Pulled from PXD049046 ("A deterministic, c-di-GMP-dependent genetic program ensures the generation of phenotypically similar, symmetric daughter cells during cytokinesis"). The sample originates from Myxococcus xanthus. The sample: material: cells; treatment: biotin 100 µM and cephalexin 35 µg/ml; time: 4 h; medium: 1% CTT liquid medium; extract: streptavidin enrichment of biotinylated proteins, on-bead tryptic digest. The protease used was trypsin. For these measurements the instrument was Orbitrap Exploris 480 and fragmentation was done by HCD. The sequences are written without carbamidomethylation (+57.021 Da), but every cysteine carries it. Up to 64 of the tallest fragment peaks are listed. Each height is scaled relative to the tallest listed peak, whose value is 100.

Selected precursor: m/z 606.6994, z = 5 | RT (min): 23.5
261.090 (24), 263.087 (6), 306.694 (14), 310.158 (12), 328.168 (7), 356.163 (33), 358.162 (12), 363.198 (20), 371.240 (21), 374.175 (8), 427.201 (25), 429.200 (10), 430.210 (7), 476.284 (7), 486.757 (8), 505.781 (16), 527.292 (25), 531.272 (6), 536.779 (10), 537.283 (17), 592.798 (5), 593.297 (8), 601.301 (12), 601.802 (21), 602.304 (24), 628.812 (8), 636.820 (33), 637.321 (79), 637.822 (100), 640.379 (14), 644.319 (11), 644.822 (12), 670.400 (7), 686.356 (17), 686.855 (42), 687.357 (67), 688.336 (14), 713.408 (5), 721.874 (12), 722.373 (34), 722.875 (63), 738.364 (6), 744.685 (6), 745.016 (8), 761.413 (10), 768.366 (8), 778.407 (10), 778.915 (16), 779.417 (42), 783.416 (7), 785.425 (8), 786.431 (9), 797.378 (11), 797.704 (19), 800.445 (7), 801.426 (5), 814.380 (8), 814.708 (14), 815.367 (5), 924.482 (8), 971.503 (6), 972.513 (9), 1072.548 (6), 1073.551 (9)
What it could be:
  LREAGLSAYNHNLDTSPEHYGDIISTR - 90%
Mods: none
Chemical formula: C130H201N39O45
Error: -1.1 ppm
Explained intensity: 24%
Cleavages seen: 12 of 26
Source protein: Biotin synthase (bioB, Q1DCV9)
Location: 169-195
Taxon: Myxococcus xanthus
Measured neutral mass: 3028.461 Da
Order taken from the database: L1-G5, Y9-D14, T15-S16, P17-E18, G21-D22, S25-R27
Ion assignments: y(6)-NH3 at 687.357; b(5) at 527.292; a(3) at 371.240; y(3) at 363.198; b(6) at 640.379; b(22)^3+ isotope at 814.708; y(11)^2+ isotope at 644.822; y(21)^3+ at 797.378; y(11)^2+ at 644.319; y(7) at 761.413; y(19)^3+ isotope at 745.016; b(22)^3+ at 814.380; y(8) at 924.482; y(20)^3+ at 768.366; y(4) at 476.284; y(9)^2+ at 531.272; y(13)^2+ at 738.364; y(19)^3+ at 744.685
Probable second peptide in the scan: EMLAVAETWDNGKPVR/3 at m/z 605.97, with b(2) at 261.090; b(3) at 374.175; y(6) at 670.400; y(7) at 785.425; y(8) at 971.503